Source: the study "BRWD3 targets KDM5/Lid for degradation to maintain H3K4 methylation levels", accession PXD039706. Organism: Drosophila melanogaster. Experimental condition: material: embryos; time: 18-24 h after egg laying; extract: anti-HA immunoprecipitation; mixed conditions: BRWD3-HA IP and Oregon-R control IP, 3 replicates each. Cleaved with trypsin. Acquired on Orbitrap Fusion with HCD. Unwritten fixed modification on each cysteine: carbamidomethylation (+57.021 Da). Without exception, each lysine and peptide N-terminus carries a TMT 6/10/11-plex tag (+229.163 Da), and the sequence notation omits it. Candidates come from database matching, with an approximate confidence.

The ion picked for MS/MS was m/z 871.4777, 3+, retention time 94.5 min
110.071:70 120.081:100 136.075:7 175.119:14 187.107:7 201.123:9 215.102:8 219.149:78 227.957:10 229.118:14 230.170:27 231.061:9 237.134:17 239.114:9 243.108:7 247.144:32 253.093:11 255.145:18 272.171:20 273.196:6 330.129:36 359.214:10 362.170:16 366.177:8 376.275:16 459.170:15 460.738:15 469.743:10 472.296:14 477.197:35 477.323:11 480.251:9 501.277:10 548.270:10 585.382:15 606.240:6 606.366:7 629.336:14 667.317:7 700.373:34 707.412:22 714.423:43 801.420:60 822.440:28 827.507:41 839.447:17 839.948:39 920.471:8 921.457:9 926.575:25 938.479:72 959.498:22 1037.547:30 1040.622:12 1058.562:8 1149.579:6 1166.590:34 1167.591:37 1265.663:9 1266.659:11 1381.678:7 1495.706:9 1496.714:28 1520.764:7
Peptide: ELIEIVNQGESIVHDTETK
Confidence: 99%
Modifications: only the fixed ones
Molecular formula: C108[13C]8H192N26[15N]2O39
Monoisotopic mass: 2611.4111 Da
Intensity explained: 28%
Neutral mass: 2611.411 Da
Order not shown by the fragments: Q8-I12
Peak identities:
  110.071 immonium H
  230.170 tag ion
  359.214 b1
  376.275 y1
  472.296 b2
  477.323 y2
  480.251 y6++
  585.382 b3
  606.366 y3
  707.412 y4
  714.423 b4
  822.440 y5
  827.507 b5
  926.575 b6
  959.498 y6
  1040.622 b7
  1058.562 y7